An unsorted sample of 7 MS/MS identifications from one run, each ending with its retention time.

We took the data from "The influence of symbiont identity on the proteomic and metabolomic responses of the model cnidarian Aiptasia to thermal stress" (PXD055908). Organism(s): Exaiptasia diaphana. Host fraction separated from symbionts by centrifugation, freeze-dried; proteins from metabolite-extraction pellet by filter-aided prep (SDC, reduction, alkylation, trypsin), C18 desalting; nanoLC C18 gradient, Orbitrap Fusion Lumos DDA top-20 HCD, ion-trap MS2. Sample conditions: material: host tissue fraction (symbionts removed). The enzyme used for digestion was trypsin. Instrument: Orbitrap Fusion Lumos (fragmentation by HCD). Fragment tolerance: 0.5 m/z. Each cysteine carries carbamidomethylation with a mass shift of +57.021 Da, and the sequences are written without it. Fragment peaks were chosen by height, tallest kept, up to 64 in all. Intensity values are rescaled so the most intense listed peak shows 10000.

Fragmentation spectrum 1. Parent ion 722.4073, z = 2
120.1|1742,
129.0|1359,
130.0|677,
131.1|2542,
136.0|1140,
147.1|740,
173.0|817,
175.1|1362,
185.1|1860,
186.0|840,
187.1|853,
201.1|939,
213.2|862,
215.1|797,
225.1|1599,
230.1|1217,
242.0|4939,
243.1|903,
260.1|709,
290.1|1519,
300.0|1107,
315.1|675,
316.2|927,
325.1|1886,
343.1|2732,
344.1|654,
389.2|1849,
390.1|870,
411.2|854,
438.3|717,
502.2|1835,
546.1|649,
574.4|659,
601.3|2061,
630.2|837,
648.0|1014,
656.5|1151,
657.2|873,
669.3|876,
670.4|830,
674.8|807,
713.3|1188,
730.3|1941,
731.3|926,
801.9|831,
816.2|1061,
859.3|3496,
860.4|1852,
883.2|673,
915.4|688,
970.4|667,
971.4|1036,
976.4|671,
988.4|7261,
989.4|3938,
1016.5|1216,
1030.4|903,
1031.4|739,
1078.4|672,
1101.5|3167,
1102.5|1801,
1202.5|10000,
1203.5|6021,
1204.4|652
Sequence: IQTIEEEVITLR, high
Peak labels: 175.1: y1, 225.1: b2-NH3, 242.0: b2, 315.1: a3, 325.1: b3-H2O, 343.1: b3, 389.2: y3, 438.3: b4-H2O, 502.2: y4, 601.3: y5, 730.3: y6, 731.3: y6 isotope, 859.3: y7, 860.4: y7 isotope, 970.4: y8-H2O, 971.4: y8-NH3, 988.4: y8, 989.4: y8 isotope, 1101.5: y9, 1102.5: y9 isotope, 1202.5: y10, 1203.5: y10 isotope
Elution time: 69.1 minutes

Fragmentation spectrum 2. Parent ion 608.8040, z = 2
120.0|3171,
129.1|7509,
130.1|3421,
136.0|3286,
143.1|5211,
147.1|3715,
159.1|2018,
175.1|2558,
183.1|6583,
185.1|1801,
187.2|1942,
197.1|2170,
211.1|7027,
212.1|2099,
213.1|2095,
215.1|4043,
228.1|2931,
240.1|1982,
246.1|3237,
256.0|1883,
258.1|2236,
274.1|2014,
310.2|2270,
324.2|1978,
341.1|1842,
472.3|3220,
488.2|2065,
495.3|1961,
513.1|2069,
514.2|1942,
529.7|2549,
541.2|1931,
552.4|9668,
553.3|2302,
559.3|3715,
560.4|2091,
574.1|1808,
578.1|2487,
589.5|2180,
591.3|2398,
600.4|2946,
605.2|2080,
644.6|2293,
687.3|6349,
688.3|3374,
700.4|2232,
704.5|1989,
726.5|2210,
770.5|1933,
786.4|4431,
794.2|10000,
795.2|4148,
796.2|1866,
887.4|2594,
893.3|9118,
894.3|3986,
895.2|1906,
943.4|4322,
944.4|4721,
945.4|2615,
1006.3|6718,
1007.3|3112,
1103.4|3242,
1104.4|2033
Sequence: IPLVSENECR, high
Peak labels: 175.1: y1, 183.1: a2, 211.1: b2, 324.2: b3, 552.4: y9(2+), 578.1: y4, 794.2: y6, 795.2: y6 isotope, 893.3: y7, 894.3: y7 isotope, 1006.3: y8, 1007.3: y8 isotope, 1103.4: y9, 1104.4: y9 isotope
Elution time: 40.7 minutes

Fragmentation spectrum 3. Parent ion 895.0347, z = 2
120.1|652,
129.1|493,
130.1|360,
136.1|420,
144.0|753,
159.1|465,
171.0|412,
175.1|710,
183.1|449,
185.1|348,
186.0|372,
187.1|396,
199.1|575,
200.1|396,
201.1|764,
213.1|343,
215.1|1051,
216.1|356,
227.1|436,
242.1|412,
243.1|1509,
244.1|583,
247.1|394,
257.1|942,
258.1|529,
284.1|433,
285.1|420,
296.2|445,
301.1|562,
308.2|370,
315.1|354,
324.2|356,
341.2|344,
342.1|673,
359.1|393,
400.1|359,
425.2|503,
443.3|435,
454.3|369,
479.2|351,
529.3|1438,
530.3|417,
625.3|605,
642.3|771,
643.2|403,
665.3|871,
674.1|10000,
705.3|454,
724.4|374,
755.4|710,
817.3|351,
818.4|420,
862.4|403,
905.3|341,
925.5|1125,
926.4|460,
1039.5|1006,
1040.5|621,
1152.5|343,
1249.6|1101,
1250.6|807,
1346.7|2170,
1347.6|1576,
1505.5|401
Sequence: ELVTPPLNGLILPGVTR, high
Peak labels: 175.1: y1, 215.1: a2, 243.1: b2, 324.2: b3-H2O, 342.1: b3, 425.2: b4-H2O, 443.3: b4, 529.3: y5, 530.3: y5 isotope, 642.3: y6, 643.2: y6 isotope, 665.3: y13-H2O(2+) or y13-NH3(2+), 674.1: y13(2+), 724.4: y14(2+), 755.4: y7, 925.5: y9, 926.4: y9 isotope, 1039.5: y10, 1040.5: y10 isotope, 1152.5: y11, 1249.6: y12, 1250.6: y12 isotope, 1346.7: y13, 1347.6: y13 isotope
Elution time: 84.0 minutes

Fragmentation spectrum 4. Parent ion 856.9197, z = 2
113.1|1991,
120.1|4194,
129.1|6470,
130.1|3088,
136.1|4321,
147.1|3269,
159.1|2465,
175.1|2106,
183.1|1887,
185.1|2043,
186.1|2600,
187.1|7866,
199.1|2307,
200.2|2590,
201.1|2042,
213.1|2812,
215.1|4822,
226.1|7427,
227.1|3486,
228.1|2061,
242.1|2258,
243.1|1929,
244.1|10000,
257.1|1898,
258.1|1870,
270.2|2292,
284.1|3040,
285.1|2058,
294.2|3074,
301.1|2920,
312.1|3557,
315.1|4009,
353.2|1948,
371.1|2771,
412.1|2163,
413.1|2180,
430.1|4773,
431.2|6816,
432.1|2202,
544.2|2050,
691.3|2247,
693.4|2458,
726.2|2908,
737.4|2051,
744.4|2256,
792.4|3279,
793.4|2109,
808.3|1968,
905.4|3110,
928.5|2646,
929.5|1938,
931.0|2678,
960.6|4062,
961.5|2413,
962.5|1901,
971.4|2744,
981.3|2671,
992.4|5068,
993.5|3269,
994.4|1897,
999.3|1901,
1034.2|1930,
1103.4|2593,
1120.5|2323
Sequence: (ac)-SNADYQSLTFIHFK, high
Peak labels: 120.1: imm(F), 129.1: y1-H2O, 136.1: imm(Y), 147.1: y1, 226.1: b2-H2O, 244.1: b2, 294.2: y2, 315.1: b3, 412.1: b4-H2O, 413.1: b4-NH3, 430.1: b4, 431.2: y3, 432.1: y3 isotope, 544.2: y4, 691.3: y5, 693.4: a6, 792.4: y6, 793.4: y6 isotope, 808.3: b7, 905.4: y7, 992.4: y8, 993.5: y8 isotope, 1120.5: y9
Elution time: 78.0 minutes

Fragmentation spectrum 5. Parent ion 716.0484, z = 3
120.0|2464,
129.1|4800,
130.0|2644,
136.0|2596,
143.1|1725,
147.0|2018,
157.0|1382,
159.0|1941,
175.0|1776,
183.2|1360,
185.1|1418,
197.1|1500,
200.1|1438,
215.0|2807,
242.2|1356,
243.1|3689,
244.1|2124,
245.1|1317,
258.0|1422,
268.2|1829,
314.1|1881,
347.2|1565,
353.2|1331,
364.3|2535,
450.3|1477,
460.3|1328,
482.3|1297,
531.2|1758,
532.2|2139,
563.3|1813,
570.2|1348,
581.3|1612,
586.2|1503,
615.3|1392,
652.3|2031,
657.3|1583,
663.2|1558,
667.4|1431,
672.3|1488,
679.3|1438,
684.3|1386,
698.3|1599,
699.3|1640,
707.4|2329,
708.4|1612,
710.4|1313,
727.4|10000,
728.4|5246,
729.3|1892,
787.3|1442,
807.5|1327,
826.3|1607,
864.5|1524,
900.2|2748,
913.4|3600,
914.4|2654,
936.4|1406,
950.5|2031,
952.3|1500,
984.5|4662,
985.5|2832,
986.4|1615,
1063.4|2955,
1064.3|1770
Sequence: IEASTGSSSDQVASVPVAITVK, high
Peak labels: 129.1: y1-H2O, 147.0: y1, 215.0: a2, 243.1: b2, 314.1: b3, 347.2: y3, 364.3: y7(2+), 460.3: y4, 531.2: y5 or a6, 532.2: b11(2+), 707.4: y14(2+), 710.4: b15(2+) or y7-NH3, 727.4: y7, 728.4: y7 isotope, 826.3: y8, 913.4: y9, 914.4: y9 isotope, 984.5: y10, 985.5: y10 isotope, 1063.4: b11, 1064.3: b11 isotope
Elution time: 62.6 minutes

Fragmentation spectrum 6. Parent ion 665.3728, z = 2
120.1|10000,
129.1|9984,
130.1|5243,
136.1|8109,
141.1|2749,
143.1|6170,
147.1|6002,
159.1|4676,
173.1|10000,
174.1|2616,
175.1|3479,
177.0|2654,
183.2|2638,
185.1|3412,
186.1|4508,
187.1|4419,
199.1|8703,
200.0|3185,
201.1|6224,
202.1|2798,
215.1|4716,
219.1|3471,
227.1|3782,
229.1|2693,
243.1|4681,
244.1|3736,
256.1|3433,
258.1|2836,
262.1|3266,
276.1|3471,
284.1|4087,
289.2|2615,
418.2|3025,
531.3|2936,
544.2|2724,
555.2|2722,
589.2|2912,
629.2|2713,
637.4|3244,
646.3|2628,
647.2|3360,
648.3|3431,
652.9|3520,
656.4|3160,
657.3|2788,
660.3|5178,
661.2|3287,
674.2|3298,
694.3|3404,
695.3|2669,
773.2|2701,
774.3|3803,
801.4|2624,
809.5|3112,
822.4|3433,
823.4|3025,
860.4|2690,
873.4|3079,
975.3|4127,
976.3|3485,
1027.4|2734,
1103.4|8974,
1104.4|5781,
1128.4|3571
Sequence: LLGADSIAVVESR, high
Peak labels: 175.1: y1, 199.1: a2, 227.1: b2, 256.1: a3, 262.1: y2, 284.1: b3, 589.2: y5, 656.4: precursor-H2O(2+), 660.3: y6, 773.2: y7, 822.4: b9-H2O, 860.4: y8, 975.3: y9, 1103.4: y11, 1104.4: y11 isotope
Elution time: 63.4 minutes

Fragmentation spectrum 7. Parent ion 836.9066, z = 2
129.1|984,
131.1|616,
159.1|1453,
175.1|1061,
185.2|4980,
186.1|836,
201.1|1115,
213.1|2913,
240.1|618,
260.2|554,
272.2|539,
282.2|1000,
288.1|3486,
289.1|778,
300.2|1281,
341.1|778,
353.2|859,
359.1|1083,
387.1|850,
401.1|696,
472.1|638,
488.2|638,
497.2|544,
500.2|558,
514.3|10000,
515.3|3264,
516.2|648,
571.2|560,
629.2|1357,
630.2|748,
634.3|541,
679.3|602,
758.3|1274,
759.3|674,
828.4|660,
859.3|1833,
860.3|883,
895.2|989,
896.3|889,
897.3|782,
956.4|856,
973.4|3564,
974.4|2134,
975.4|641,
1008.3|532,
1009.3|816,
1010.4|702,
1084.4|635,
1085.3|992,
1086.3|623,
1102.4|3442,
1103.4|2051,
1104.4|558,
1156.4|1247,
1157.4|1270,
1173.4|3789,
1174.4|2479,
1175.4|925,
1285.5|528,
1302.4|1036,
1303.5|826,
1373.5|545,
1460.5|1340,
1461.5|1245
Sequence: IVSAEAENTEDPELR, high
Peak labels: 175.1: y1, 185.2: a2, 213.1: b2, 272.2: a3, 282.2: b3-H2O, 288.1: y2, 300.2: b3, 353.2: b4-H2O, 472.1: a5, 497.2: y4-NH3, 500.2: b5, 514.3: y4, 515.3: y4 isotope, 571.2: b6, 629.2: y5, 758.3: y6, 759.3: y6 isotope, 859.3: y7, 860.3: y7 isotope, 956.4: y8-NH3, 973.4: y8, 974.4: y8 isotope, 1084.4: y9-H2O, 1085.3: y9-NH3, 1086.3: y9-NH3 isotope, 1102.4: y9, 1103.4: y9 isotope, 1156.4: y10-NH3, 1173.4: y10, 1174.4: y10 isotope, 1285.5: y11-NH3, 1302.4: y11, 1303.5: y11 isotope, 1373.5: y12, 1460.5: y13, 1461.5: y13 isotope
Elution time: 41.8 minutes